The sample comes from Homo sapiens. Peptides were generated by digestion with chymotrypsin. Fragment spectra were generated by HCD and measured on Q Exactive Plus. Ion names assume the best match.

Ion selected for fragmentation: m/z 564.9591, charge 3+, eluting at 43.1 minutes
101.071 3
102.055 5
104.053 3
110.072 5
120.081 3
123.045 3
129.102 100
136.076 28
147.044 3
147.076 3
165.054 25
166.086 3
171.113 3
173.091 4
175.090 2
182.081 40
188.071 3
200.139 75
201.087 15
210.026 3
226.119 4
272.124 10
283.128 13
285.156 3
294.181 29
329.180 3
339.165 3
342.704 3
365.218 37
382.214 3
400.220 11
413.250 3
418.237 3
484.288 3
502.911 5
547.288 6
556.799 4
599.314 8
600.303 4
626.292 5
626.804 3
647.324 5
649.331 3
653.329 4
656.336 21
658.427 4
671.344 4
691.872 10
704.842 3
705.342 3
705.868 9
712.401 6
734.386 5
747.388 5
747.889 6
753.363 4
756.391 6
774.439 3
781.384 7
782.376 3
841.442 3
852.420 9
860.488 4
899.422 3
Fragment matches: 182.08 = y1 +Y, 283.13 = y2 +T, 653.33 = y5 +RDV, 781.38 = y6 +Q, 852.42 = y7 +A, 171.11 = b2 +IG, 285.16 = b3 +N, 413.25 = b4 +K, 484.29 = b5 +A, 599.31 = b6 +D, 712.40 = b7 +L, 841.44 = b8 +E, 656.34 = b12²⁺, 705.87 = b13²⁺ +V, 756.39 = b14²⁺ +T, 753.36 = y13-NH3²⁺, 647.32 = b12-H2O²⁺, 747.39 = b14-H2O²⁺, 101.07 = Imm-Q, 102.06 = Imm-E, 136.08 = Imm-Y, 747.89 = b14-H2O²⁺ 13C
Candidate: IGNKADLEAQRDVTY
Confidence in the match: highly likely
Next best: none
Modified residues: none | Chemical formula: C72H117N21O26 | Calculated mass: 1691.8479 Da | Mass error: +4.5 ppm | Intensity explained: 31% | Bonds covered: 12 of 14 | Source protein: Ras-related protein Rab-14 (RAB14, P61106) | Taxon: Homo sapiens | Order not fixed by the main ion series: I1-G2, R11-D12